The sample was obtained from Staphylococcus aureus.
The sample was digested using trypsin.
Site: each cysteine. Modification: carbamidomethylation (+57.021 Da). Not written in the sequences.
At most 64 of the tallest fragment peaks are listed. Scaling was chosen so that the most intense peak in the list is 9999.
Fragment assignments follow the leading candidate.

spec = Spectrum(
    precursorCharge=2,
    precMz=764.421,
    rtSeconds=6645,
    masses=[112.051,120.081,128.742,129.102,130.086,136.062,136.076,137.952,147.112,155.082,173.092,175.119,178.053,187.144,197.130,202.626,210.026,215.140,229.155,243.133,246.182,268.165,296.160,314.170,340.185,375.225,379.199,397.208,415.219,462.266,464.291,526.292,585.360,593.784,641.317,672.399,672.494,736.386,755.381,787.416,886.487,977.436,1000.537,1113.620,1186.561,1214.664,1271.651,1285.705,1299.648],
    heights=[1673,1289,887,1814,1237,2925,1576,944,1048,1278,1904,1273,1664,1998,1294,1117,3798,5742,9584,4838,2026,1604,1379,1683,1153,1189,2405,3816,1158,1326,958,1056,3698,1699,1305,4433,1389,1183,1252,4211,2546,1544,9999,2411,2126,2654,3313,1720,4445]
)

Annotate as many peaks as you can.
* 147.112 = y1
* 246.182 = y2
* 375.225 = y3
* 585.360 = y5
* 672.399 = y6
* 787.416 = y7
* 886.487 = y8
* 1000.537 = y9
* 1113.620 = y10
* 1214.664 = y11
* 1285.705 = y12
* 243.133 = b2
* 314.170 = b3
* 415.219 = b4
* 129.102 = y1-H2O
* 130.086 = y1-NH3
* 229.155 = y2-NH3
* 296.160 = b3-H2O
* 397.208 = b4-H2O
* 215.140 = a2
* 155.082 = int AT-H2O
* 173.092 = int AT
* 340.185 = int PIE

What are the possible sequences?
ELATINVDSPIEVK
Match confidence: fairly confident, 90%
Lower-ranked matches: n/a

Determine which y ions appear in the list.
y1, y2, y3, y5, y6, y7, y8, y9, y10, y11 and y12.